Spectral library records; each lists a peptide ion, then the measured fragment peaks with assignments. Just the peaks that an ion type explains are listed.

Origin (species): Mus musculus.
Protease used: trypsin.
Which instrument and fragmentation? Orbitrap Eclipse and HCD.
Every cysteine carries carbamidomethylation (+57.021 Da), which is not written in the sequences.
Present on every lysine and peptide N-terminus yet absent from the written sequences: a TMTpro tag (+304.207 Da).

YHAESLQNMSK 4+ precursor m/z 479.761
mz[110.071] = 39 (imm H)
mz[303.172] = 42 (b2++)
mz[305.215] = 16 (tag ion)
mz[338.691] = 33 (b3++)
mz[403.212] = 52 (b4++)
mz[437.723] = 100 (b5-H2O++)
mz[440.283] = 8 (a1)
mz[446.728] = 73 (b5++)
mz[451.320] = 59 (y1)
mz[468.278] = 53 (b1)
mz[494.265] = 25 (b6-H2O++)
mz[503.270] = 7 (b6++)
mz[538.352] = 71 (y2)
mz[567.300] = 11 (b7++)
mz[577.343] = 7 (a2)
mz[605.337] = 31 (b2)
mz[676.373] = 10 (b3)
mz[805.416] = 8 (b4)
mz[892.449] = 9 (b5)
mz[1005.532] = 7 (b6)
Probability correct: 99%

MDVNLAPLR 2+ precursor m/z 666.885
mz[158.092] = 7 (y1-NH3)
mz[175.119] = 32 (y1)
mz[271.177] = 6 (y2-NH3)
mz[368.229] = 38 (y3-NH3)
mz[385.256] = 21 (y3)
mz[436.255] = 9 (b1)
mz[456.293] = 10 (y4)
mz[551.282] = 33 (b2)
mz[569.378] = 8 (y5)
mz[650.351] = 13 (b3)
mz[683.420] = 8 (y6)
mz[764.394] = 51 (b4)
mz[782.489] = 100 (y7)
mz[849.483] = 8 (a5)
mz[877.477] = 23 (b5)
mz[897.515] = 17 (y8)
mz[948.515] = 33 (b6)
Probability correct: 99%

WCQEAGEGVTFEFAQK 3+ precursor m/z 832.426
mz[120.081] = 41 (imm F)
mz[187.071] = 23 (internal-GE)
mz[221.129] = 34 (internal-TF-CO)
mz[240.135] = 14 (internal-GVT-H2O)
mz[244.093] = 18 (internal-GEG)
mz[249.124] = 35 (internal-TF)
mz[258.109] = 13 (internal-QE)
mz[258.145] = 14 (internal-GVT)
mz[277.119] = 21 (internal-FE)
mz[305.215] = 19 (tag ion)
mz[378.166] = 13 (internal-TFE)
mz[451.321] = 100 (y1)
mz[463.299] = 9 (a1)
mz[491.294] = 46 (b1)
mz[561.369] = 9 (y2-H2O)
mz[562.353] = 28 (y2-NH3)
mz[579.379] = 79 (y2)
mz[650.417] = 75 (y3)
mz[651.326] = 40 (b2)
mz[779.384] = 38 (b3)
mz[797.485] = 49 (y4)
mz[880.432] = 13 (a4)
mz[908.427] = 80 (b4)
mz[926.528] = 23 (y5)
mz[979.464] = 73 (b5)
mz[1036.485] = 33 (b6)
mz[1073.596] = 13 (y6)
mz[1165.528] = 43 (b7)
mz[1174.644] = 14 (y7)
mz[1222.550] = 53 (b8)
mz[1293.622] = 9 (a9)
mz[1321.619] = 23 (b9)
mz[1404.656] = 12 (b10-H2O)
mz[1405.657] = 13 (b10-H2O 13C)
Probability correct: 99%

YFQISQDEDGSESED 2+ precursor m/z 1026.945
mz[189.087] = 17 (internal-SE-CO)
mz[199.071] = 19 (internal-SE-H2O)
mz[216.098] = 8 (internal-SQ)
mz[217.082] = 32 (internal-SE)
mz[245.077] = 27 (y2-H2O)
mz[305.215] = 8 (tag ion)
mz[331.125] = 9 (internal-SQD)
mz[332.109] = 6 (y3-H2O)
mz[440.283] = 13 (a1)
mz[468.278] = 47 (b1)
mz[587.351] = 7 (a2)
mz[615.347] = 34 (b2)
mz[715.410] = 15 (a3)
mz[743.405] = 100 (b3)
mz[828.495] = 9 (a4)
mz[829.498] = 10 (a4 13C)
mz[856.489] = 48 (b4)
mz[925.510] = 6 (b5-H2O)
mz[943.521] = 18 (b5)
mz[1053.569] = 6 (b6-H2O)
mz[1071.578] = 7 (b6)
mz[1186.606] = 10 (b7)
mz[1187.609] = 14 (b7 13C)
Probability correct: 99%